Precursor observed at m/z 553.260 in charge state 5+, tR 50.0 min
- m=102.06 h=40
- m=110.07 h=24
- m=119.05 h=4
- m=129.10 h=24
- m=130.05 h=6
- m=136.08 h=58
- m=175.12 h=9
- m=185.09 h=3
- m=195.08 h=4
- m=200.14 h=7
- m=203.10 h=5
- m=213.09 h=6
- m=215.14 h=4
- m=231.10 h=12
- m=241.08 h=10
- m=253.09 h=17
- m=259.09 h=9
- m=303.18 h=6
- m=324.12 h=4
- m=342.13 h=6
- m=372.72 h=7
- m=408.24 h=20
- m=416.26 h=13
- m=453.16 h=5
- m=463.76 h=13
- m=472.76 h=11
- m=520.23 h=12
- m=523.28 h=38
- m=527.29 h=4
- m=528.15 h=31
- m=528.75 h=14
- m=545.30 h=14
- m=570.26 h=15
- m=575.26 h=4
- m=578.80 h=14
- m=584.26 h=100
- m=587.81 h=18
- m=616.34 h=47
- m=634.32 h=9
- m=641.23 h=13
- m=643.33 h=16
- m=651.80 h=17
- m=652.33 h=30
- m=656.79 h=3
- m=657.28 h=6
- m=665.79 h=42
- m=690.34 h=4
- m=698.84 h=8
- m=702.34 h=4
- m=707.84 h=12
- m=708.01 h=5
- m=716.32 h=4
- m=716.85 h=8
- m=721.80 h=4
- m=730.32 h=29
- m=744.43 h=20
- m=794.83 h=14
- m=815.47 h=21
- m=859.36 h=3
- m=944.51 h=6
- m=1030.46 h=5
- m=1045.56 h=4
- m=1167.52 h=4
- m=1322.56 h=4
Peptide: HDC[+57.0215]DLLREQYEEETEAKAELQR (confidence 99%)
Formula: C114H180N34O44S | Monoisotopic mass: 2761.2613 Da | Matched intensity: 85% | Observed mass: 2761.264 Da | Order not shown by the fragments: H1-D2, C3-D4, L6-E8
Peak identities: 102.06: immonium E | 110.07: immonium H | 136.08: immonium Y | 175.12: y1 | 200.14: internal-AK | 203.10: internal-ET-CO | 213.09: internal-ET-H2O | 231.10: internal-ET | 241.08: internal-EE-H2O | 253.09: b2 | 259.09: internal-EE | 303.18: y2 | 372.72: y6^2 | 408.24: y7^2 | 416.26: y3 | 463.76: y8-H2O^2 | 472.76: y8^2 | 520.23: b8^2 | 523.28: y9^2 | 527.29: y4-H2O | 528.15: b4 | 545.30: y4 | 575.26: b9-H2O^2 | 578.80: y10-H2O^2 | 584.26: b9^2 | 587.81: y10^2 | 616.34: y5 | 641.23: b5 | 643.33: y11-H2O^2 | 652.33: y11^2 | 656.79: b10-H2O^2 | 657.28: b10-NH3^2 | 665.79: b10^2 | 707.84: y12-H2O^2 | 708.01: y17^3 | 716.32: b17^3 | 716.85: y12^2 | 721.80: b11-NH3^2 | 730.32: b11^2 | 744.43: y6 | 794.83: b12^2 | 815.47: y7 | 859.36: b13^2 | 944.51: y8 | 1045.56: y9 | 1167.52: b9

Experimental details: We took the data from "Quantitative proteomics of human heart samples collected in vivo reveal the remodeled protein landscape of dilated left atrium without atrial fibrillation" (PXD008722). This one is from Homo sapiens. The digest was prepared with trypsin. MS instrument: Q Exactive | fragmentation: HCD.